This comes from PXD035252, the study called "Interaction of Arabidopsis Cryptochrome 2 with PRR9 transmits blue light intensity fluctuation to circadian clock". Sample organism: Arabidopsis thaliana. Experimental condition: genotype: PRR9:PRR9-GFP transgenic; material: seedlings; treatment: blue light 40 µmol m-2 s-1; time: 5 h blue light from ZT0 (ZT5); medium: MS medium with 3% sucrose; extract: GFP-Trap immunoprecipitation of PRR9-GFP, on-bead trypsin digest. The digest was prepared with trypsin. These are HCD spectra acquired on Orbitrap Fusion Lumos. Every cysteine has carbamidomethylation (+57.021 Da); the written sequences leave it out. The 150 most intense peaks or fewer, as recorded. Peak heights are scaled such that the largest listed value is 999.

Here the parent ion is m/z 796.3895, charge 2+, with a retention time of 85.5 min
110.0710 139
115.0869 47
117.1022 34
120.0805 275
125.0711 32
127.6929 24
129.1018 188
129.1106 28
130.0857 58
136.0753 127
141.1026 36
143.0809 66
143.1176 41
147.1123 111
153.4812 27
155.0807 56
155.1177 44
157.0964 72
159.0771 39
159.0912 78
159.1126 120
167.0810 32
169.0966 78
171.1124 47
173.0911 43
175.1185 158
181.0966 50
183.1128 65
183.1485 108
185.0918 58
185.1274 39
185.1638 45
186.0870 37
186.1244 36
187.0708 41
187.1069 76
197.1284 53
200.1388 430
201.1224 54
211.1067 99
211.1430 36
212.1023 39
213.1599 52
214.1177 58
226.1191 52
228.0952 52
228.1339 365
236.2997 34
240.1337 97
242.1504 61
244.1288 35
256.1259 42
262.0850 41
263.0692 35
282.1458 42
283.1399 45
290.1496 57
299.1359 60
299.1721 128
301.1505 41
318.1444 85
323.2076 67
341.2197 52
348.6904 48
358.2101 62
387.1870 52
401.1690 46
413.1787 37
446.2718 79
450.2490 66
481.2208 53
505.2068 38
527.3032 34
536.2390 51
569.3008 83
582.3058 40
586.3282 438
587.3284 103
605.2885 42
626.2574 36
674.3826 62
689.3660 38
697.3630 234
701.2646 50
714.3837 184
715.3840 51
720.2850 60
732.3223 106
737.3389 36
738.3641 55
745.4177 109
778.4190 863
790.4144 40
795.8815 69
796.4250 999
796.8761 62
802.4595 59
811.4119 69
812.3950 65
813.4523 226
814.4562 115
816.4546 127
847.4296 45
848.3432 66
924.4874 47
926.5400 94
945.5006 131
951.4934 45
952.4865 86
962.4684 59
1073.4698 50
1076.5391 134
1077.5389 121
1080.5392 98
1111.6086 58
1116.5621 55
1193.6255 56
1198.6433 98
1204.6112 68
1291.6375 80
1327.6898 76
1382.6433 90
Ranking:
  AAASSQMEAAIDALSR [fairly confident, 90%]
Chemical formula: C64H110N20O25S
Calculated mass: 1590.7672 Da
Share of listed intensity explained: 13%
Backbone bonds with an ion: 11 of 15
Fragment ions: 175.1185 -> y1, 1076.5391 -> y10, 945.5006 -> y9, 816.4546 -> y8, 1077.5389 -> y10 iso1, 745.4177 -> y7, 1291.6375 -> y12, 446.2718 -> y4, 1204.6112 -> y11, 143.0809 -> b2, 358.2101 -> y3-NH3, 674.3826 -> y6, 214.1177 -> b3, 115.0869 -> a2, 283.1399 -> b4-H2O, 301.1505 -> b4, 186.1244 -> a3, 125.0711 -> b2-H2O